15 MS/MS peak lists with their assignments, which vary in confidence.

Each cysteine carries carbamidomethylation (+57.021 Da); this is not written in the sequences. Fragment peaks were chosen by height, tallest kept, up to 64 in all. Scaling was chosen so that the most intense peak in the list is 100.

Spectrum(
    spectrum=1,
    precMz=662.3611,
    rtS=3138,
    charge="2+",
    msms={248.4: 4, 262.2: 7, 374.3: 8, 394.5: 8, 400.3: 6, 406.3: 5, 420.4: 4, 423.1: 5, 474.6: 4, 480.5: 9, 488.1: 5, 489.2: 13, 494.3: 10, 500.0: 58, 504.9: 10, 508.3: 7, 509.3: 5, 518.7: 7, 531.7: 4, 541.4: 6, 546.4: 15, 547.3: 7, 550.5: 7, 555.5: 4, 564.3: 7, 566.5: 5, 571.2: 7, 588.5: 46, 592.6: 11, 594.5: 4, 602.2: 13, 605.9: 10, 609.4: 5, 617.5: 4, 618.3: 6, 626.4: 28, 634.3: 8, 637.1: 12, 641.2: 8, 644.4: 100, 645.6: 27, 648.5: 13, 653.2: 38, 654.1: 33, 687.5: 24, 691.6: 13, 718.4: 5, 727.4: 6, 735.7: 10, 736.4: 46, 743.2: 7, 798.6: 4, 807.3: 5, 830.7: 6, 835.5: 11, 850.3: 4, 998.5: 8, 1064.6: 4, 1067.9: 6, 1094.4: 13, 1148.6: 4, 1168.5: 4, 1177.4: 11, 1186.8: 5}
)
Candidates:
  GYSDLTVAGITVK (confidence 65%)
  something else (confidence 35%)
Observed mass: 1322.708 Da
Ion assignments: {"423.1": "b4+", "500.0": "y10-H2O++", "508.3": "a5+", "588.5": "y6+", "634.3": "y12++", "637.1": "b6+", "653.2": "precursor-H2O++", "687.5": "y7+", "718.4": "b7-H2O+", "736.4": "b7+", "807.3": "b8+", "998.5": "y10-H2O+", "1177.4": "b12+"}

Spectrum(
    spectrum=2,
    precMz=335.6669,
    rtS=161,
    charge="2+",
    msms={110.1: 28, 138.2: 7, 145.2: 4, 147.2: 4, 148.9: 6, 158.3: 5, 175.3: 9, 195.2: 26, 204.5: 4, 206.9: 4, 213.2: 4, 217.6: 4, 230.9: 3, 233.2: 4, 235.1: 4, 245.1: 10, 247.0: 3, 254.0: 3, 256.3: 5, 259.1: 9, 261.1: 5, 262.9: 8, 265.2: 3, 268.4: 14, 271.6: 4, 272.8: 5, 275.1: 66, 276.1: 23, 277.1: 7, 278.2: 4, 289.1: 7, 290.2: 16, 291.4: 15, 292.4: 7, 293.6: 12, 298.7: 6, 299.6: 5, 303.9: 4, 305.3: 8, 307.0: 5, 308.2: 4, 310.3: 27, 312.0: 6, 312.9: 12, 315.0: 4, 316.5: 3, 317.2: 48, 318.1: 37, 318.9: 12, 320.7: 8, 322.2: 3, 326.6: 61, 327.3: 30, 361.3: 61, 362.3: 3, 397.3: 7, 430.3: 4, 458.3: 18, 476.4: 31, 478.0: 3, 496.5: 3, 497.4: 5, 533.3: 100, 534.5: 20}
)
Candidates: no peptide assigned
Observed mass: 669.319 Da

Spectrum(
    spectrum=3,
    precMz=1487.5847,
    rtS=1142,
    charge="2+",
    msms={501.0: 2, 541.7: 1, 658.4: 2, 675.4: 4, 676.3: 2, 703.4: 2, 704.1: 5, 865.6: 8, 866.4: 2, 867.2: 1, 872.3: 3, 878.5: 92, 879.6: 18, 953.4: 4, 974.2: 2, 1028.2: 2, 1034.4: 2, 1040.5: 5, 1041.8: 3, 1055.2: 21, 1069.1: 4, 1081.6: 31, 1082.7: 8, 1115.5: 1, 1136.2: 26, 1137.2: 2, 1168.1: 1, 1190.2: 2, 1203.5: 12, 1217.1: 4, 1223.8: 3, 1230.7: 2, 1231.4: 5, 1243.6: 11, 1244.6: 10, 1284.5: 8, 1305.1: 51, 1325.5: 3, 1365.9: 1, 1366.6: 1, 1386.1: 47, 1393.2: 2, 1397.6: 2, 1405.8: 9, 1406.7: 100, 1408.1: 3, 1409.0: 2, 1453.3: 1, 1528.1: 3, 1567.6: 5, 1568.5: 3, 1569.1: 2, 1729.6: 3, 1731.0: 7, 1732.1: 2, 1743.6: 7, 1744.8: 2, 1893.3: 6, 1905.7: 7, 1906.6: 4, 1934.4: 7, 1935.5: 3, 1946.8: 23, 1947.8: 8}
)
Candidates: not identified
Observed mass: 2973.155 Da

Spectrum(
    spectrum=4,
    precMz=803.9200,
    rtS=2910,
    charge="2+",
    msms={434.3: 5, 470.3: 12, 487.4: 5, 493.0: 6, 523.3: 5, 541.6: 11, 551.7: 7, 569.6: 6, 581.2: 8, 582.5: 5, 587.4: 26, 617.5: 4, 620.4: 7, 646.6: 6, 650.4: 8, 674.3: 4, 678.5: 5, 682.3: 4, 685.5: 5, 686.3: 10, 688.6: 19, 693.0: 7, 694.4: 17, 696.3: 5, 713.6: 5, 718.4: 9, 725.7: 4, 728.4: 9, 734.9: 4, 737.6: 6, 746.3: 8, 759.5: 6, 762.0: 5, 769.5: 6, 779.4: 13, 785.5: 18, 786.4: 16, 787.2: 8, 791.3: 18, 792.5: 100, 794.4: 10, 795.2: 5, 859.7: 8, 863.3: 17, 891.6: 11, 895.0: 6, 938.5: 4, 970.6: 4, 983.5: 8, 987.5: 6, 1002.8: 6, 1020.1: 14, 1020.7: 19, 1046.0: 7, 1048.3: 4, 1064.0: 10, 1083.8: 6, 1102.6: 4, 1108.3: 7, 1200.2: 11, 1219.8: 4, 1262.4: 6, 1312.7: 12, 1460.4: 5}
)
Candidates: no confident match
Observed mass: 1605.825 Da

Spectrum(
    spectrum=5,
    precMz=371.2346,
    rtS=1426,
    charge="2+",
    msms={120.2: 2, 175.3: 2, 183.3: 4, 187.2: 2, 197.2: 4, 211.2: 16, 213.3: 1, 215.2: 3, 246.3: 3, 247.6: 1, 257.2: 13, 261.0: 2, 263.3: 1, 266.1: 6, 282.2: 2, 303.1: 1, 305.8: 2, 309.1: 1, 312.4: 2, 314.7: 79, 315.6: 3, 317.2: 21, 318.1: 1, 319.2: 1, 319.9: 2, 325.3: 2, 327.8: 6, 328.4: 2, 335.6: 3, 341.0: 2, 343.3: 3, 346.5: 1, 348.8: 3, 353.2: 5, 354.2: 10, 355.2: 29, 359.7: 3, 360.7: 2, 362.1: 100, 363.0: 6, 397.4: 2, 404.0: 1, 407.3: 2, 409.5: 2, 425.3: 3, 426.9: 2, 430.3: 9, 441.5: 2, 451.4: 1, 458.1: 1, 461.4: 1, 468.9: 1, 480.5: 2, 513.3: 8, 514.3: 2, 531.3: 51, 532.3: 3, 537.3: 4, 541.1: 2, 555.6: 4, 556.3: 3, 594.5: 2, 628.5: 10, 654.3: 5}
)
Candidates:
  LPTIAAR (confidence 90%)
Mass error: +0.2 ppm; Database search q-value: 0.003; Observed mass: 740.455 Da
Ion assignments: {"211.2": "b2+", "246.3": "y2+", "257.2": "y5-H2O++", "314.7": "y6++", "317.2": "y3+", "362.1": "precursor-H2O++", "407.3": "b4-H2O+", "425.3": "b4+", "430.3": "y4+", "513.3": "y5-H2O+", "531.3": "y5+", "532.3": "y5+ M+1", "628.5": "y6+"}

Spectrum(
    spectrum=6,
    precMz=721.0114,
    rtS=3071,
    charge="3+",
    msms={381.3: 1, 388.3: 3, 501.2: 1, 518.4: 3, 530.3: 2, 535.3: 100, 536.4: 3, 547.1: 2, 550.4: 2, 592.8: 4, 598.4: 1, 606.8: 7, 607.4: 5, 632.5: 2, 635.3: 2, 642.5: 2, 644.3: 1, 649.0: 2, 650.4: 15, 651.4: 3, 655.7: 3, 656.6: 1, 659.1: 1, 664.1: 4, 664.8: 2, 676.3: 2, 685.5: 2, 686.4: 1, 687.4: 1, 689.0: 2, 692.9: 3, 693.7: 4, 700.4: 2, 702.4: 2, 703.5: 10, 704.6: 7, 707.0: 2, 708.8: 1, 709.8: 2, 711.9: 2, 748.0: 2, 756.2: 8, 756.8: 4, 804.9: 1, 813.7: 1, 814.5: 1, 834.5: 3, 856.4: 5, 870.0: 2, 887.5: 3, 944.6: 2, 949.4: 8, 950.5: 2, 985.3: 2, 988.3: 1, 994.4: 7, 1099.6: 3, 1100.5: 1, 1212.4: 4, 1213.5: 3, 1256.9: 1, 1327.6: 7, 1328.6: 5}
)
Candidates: no peptide assigned
Observed mass: 2160.012 Da

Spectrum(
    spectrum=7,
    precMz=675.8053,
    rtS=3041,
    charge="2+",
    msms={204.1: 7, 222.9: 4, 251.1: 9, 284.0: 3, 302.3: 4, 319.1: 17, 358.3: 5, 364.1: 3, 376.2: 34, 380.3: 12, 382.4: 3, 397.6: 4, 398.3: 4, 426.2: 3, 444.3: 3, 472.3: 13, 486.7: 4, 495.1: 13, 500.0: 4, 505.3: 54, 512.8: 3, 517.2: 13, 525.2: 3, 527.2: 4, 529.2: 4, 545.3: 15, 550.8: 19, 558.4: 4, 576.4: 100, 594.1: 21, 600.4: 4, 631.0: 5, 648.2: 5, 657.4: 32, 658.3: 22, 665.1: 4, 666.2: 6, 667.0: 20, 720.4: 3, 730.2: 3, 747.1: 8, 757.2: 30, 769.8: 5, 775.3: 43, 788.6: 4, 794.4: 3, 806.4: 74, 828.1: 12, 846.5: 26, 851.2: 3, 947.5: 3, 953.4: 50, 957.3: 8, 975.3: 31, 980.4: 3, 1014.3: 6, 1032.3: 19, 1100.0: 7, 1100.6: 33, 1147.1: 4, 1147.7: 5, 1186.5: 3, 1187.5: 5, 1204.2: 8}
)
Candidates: none found
Observed mass: 1349.596 Da

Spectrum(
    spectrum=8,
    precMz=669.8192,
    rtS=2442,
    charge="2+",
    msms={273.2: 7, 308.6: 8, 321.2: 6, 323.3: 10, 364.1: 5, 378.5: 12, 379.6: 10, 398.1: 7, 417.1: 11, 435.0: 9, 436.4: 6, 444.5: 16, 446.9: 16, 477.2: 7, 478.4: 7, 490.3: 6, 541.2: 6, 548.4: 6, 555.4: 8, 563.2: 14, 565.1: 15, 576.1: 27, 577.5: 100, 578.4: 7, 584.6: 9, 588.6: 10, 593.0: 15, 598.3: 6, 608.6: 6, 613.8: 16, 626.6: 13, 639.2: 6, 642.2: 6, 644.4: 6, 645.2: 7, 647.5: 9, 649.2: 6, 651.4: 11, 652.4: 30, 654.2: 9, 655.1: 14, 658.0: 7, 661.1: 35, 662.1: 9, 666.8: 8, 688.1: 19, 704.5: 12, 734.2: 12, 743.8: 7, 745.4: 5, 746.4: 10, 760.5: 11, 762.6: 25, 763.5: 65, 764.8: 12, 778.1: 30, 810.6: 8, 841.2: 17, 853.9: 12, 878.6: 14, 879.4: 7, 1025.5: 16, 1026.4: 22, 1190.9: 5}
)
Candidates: no peptide assigned
Observed mass: 1337.624 Da

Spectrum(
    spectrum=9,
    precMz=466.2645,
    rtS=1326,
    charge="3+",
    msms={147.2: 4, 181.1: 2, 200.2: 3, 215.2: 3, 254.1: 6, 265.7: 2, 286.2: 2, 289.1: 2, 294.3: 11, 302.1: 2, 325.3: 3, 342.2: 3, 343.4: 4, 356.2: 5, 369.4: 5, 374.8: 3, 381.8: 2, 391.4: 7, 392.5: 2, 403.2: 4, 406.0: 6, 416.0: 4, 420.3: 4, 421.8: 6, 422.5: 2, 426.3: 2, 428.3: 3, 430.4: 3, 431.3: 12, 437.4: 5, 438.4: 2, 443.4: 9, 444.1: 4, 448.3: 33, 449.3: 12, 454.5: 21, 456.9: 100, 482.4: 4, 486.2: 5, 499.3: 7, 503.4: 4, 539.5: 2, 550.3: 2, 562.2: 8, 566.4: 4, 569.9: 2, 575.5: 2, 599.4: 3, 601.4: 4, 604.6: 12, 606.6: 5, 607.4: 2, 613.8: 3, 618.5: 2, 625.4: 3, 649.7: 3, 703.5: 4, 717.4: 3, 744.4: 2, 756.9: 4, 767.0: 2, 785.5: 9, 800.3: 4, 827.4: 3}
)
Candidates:
  LSAQVSVLLSDHK (confidence 65%)
  something else (confidence 35%)
Observed mass: 1395.772 Da
Ion assignments: {"147.2": "y1+", "254.1": "b3-H2O+", "486.2": "y4+"}

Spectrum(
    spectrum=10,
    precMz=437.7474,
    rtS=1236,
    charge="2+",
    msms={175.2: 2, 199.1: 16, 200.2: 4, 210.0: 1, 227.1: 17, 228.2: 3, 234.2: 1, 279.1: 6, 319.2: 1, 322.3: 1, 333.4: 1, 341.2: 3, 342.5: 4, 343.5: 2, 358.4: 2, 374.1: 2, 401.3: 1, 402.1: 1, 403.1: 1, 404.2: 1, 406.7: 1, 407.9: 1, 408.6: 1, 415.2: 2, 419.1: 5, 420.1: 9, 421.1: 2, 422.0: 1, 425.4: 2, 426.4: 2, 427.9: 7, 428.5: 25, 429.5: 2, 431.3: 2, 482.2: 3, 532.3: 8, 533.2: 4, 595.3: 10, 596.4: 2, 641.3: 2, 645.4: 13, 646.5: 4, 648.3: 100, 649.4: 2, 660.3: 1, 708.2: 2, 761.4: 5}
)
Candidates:
  LIDEAVSK (confidence 90%)
Mass error: -0.6 ppm; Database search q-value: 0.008; Observed mass: 873.480 Da
Ion assignments: {"199.1": "a2+", "227.1": "b2+", "428.5": "precursor-H2O++", "648.3": "y6+", "649.4": "y6+ M+1", "761.4": "y7+"}

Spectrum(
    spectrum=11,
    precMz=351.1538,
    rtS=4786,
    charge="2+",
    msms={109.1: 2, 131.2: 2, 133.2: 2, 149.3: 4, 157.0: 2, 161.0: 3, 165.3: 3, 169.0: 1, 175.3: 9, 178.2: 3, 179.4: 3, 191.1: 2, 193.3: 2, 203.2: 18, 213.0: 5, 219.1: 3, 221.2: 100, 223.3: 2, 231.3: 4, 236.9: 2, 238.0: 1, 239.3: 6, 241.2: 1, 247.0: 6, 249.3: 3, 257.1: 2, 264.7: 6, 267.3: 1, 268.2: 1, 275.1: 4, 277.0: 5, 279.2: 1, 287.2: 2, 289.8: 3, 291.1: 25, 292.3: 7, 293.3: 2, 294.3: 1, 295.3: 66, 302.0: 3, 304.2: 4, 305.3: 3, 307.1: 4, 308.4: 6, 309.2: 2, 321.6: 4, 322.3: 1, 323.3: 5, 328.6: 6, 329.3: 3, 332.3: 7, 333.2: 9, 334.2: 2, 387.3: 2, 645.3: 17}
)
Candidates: none found
Observed mass: 700.293 Da

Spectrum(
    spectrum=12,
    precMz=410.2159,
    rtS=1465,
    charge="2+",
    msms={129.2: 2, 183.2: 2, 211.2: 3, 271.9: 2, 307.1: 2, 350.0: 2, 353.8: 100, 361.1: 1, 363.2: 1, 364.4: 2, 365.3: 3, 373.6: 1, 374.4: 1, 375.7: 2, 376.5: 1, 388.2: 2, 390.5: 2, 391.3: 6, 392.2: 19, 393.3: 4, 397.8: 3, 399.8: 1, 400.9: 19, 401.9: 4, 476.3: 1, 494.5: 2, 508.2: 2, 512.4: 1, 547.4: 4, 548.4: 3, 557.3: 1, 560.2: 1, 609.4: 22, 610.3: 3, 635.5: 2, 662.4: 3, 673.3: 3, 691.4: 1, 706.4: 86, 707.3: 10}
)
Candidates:
  IPDEFAK (confidence 85%)
  something else (confidence 15%)
Mass error: -0.2 ppm; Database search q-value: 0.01; Observed mass: 818.417 Da
Ion assignments: {"211.2": "b2+", "353.8": "y6++", "365.3": "y3+", "400.9": "precursor-H2O++", "609.4": "y5+", "610.3": "y5+ M+1", "673.3": "b6+", "706.4": "y6+", "707.3": "y6+ M+1"}

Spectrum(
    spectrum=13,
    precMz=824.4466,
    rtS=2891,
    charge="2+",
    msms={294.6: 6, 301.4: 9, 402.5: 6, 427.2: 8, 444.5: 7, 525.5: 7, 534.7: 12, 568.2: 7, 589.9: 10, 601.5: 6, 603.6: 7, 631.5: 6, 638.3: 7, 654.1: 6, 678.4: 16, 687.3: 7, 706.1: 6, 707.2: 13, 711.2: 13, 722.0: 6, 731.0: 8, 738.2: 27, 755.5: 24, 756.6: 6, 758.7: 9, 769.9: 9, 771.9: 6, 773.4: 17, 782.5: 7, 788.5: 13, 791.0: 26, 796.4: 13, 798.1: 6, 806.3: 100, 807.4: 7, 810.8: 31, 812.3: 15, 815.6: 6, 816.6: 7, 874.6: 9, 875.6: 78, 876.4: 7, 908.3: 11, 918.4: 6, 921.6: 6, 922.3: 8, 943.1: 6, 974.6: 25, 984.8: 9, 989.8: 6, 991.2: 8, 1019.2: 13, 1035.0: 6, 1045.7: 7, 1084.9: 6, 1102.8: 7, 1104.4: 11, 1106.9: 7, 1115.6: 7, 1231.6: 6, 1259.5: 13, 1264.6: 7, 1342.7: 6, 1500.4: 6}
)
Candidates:
  FQLTIAVPAGPTNYR (confidence 90%)
Mass error: +0.4 ppm; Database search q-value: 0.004; Observed mass: 1646.879 Da
Ion assignments: {"707.2": "y6+", "755.5": "b7-H2O+", "773.4": "b7+", "815.6": "precursor-H2O++", "875.6": "y8+", "876.4": "y8+ M+1", "974.6": "y9+", "1045.7": "y10+", "1259.5": "y12+"}

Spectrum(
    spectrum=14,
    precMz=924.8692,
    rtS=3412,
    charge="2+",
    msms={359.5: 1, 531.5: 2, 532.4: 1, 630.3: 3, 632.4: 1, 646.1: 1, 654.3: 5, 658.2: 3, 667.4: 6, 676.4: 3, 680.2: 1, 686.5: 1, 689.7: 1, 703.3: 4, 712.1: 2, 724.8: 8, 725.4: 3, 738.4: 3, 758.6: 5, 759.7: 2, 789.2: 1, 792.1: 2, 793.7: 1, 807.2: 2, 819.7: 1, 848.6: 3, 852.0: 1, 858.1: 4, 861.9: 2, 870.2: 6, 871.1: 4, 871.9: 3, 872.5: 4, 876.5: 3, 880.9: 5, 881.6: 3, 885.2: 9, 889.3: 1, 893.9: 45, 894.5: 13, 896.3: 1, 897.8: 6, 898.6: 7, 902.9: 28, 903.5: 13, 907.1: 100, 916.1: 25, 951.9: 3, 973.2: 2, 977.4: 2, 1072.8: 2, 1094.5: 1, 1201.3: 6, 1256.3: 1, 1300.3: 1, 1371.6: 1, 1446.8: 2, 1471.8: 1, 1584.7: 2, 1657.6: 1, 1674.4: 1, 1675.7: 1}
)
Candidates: no reliable match
Observed mass: 1847.724 Da

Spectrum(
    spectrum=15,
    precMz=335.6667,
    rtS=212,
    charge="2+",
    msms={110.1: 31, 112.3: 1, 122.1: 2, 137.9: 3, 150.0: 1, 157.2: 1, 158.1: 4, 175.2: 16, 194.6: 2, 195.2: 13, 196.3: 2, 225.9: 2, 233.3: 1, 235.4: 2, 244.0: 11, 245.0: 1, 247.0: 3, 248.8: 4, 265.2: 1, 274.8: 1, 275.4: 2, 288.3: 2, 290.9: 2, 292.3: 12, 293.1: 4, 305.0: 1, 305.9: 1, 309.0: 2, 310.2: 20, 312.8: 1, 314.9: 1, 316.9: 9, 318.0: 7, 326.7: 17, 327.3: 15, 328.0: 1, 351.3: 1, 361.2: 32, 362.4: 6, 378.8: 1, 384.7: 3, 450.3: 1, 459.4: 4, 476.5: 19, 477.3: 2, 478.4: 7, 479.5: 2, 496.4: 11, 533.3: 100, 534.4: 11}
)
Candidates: unidentified
Observed mass: 669.319 Da

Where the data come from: The sample was sourced from Verticillium longisporum. Sample details: strain: Vl43; material: culture supernatant (exoproteome); medium: simulated xylem medium; time: 4 days in test medium after 4 days pre-culture. Enzymatic digestion was performed using trypsin. Instrument: LTQ Orbitrap Velos, CID. MS2 resolution: low (0.5 m/z tolerance).